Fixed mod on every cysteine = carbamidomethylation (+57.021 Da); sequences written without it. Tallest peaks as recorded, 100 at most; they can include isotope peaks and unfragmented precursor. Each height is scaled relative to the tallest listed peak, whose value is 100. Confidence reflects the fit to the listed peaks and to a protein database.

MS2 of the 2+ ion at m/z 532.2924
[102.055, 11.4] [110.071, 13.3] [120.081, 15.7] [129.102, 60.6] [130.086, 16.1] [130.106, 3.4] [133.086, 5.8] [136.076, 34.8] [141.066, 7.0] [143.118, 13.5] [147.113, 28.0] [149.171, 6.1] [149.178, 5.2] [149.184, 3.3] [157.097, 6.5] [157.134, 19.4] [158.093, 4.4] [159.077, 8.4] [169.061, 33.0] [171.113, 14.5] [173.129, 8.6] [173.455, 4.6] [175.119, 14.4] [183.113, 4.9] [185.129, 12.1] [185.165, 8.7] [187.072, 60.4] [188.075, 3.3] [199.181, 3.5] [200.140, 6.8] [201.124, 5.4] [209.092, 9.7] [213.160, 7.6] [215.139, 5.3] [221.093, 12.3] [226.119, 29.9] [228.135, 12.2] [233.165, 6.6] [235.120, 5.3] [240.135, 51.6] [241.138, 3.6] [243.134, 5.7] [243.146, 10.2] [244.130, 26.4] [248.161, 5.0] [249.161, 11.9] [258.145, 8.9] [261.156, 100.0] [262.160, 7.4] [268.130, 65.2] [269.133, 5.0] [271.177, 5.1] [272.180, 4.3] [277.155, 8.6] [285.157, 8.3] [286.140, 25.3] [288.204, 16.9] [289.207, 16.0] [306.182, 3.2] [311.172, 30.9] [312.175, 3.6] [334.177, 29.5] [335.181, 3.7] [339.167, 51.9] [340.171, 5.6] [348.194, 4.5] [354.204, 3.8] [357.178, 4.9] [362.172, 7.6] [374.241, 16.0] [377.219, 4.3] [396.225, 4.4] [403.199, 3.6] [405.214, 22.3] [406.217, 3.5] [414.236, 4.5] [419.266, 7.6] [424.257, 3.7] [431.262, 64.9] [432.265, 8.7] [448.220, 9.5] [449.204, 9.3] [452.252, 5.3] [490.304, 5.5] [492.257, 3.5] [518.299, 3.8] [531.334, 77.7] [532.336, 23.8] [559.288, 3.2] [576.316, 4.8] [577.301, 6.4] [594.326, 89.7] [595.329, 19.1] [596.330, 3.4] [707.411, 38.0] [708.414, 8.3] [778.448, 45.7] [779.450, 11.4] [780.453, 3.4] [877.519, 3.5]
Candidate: EGVALYGINK [0.99]
Modified residues: none
Chemical formula: C48H78N12O15
Precursor mass error: -0.7 ppm
Bond coverage: 8 of 9
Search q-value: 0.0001
Species: Fusobacterium nucleatum
Neutral mass: 1062.570 Da
Stretches of unproven order: E1-G2
Peak annotations: 102.055 [a1], 129.102 [y1-H2O], 130.086 [y1-NH3], 130.106 [y1-H2O 13C], 136.076 [immonium Y], 143.118 [int VA-CO], 147.113 [y1], 157.097 [int GV], 157.134 [int AL-CO], 159.077 [a2], 169.061 [b2-H2O], 171.113 [int VA], 185.129 [int AL], 187.072 [b2], 188.075 [b2 13C], 200.140 [int IN-CO], 221.093 [int YG], 228.135 [int IN], 243.146 [y2-H2O], 244.130 [y2-NH3], 249.161 [int LY-CO], 258.145 [a3], 261.156 [y2], 262.160 [y2 13C], 268.130 [b3-H2O], 269.133 [b3-H2O 13C], 277.155 [int LY], 285.157 [int GIN], 286.140 [b3], 334.177 [int LYG], 335.181 [int LYG 13C], 339.167 [b4-H2O], 340.171 [b4-H2O 13C], 348.194 [int ALY], 357.178 [b4], 374.241 [y3], 405.214 [int ALYG], 406.217 [int ALYG 13C], 414.236 [y4-NH3], 431.262 [y4], 432.265 [y4 13C], 448.220 [int YGIN], 452.252 [b5-H2O], 577.301 [y5-NH3], 594.326 [y5], 595.329 [y5 13C], 596.330 [y5 13C2], 707.411 [y6], 708.414 [y6 13C], 778.448 [y7], 779.450 [y7 13C], 780.453 [y7 13C2], 877.519 [y8]

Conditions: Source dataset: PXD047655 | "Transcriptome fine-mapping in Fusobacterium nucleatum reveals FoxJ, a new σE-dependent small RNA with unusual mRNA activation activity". The sample is from Fusobacterium nucleatum subsp. nucleatum ATCC 23726. Experimental condition: strain: ATCC 23726; material: cells; genome: NZ_CP028109.1. The peptides result from digestion with trypsin. These are HCD spectra acquired on Orbitrap Fusion.